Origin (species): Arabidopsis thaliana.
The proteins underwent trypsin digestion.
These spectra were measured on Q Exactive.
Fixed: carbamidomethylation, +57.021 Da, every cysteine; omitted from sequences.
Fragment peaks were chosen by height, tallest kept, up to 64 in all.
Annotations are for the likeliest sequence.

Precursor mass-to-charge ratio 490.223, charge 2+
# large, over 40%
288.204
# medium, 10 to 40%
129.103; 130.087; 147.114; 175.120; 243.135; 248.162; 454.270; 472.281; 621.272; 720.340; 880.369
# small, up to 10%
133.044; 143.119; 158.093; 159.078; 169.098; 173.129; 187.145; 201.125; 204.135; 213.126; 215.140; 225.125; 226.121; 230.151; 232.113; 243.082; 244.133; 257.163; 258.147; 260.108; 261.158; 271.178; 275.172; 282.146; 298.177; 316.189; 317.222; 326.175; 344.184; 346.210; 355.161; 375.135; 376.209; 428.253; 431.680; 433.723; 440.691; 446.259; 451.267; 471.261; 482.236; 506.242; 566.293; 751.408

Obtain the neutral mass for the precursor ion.
M = (m/z − 1.00728) × 2 = 978.431 Da.

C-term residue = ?
Lysine, K.

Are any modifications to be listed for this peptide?
No, none to report.

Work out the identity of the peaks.
147.114 → y1 +K
275.172 → y2 +Q
346.210 → y3 +A
506.242 → y4 +C
621.272 → y5 +D
720.340 → y6 +V
880.369 → y7 +C
440.691 → y7++
260.108 → b2 +VC
129.103 → y1-H2O
130.087 → y1-NH3
257.163 → y2-H2O
258.147 → y2-NH3
431.680 → y7-H2O++
232.113 → a2
375.135 → CVD internal
133.044 → C(cam) immonium

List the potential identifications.
VCVDCAQK, probability 0.99

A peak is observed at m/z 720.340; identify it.
At m/z 720.340: y6, corresponding to the last 6 residues (VDCAQK), charge 1+.

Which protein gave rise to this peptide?
Probable ADP-ribosylation factor GTPase-activating protein AGD6 (AGD6, Q9M354), residues 18 to 25; the same sequence is also encoded elsewhere (other genes: 4).

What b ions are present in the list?
b2.

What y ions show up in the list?
y1, y2, y3, y4, y5, y6 and y7.